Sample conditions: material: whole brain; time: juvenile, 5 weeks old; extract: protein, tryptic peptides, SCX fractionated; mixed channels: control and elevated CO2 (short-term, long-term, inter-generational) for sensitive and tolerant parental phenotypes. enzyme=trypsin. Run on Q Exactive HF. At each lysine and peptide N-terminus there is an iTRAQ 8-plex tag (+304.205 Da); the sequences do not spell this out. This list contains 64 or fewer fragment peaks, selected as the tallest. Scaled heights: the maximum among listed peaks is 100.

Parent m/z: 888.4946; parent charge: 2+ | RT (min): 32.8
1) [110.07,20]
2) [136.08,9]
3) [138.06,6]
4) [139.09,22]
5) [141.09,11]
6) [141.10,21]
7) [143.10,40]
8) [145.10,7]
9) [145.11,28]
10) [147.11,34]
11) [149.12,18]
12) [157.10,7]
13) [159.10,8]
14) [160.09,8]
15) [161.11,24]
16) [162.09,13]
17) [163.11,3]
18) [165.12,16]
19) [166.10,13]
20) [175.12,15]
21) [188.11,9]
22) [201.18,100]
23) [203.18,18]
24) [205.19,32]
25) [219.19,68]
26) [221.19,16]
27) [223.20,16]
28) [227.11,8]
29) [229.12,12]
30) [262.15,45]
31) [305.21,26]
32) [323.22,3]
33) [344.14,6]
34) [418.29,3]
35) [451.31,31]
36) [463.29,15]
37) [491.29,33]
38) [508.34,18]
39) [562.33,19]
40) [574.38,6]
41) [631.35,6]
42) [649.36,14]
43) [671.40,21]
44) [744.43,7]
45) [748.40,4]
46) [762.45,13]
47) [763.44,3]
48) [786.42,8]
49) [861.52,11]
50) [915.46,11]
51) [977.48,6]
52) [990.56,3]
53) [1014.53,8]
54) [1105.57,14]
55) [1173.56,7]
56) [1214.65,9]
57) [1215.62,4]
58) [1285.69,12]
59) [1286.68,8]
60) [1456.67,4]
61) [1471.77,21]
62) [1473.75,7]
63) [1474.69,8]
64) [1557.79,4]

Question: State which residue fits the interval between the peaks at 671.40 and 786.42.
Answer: It works out to 115.02, which fits aspartate (D) (residue mass 115.03).

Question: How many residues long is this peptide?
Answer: It contains 10 residues.

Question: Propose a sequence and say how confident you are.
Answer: WASLVEDYGK
Reliability: very strong

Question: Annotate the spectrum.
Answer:
491.29: b1
451.31: y1
305.21: tag ion
671.40: y3
562.33: b2
508.34: y2
463.29: a1
1105.57: b7
649.36: b3
762.45: b4
1285.69: y9
861.52: b5
915.46: y5
1214.65: y8
136.08: Y immonium
1014.53: y6
786.42: y4
744.43: b4-H2O
344.14: internal VED
631.35: b3-H2O
990.56: b6

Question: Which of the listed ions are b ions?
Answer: b1, b2, b3, b4, b5, b6 and b7.

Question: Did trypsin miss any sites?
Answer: No missed cleavages.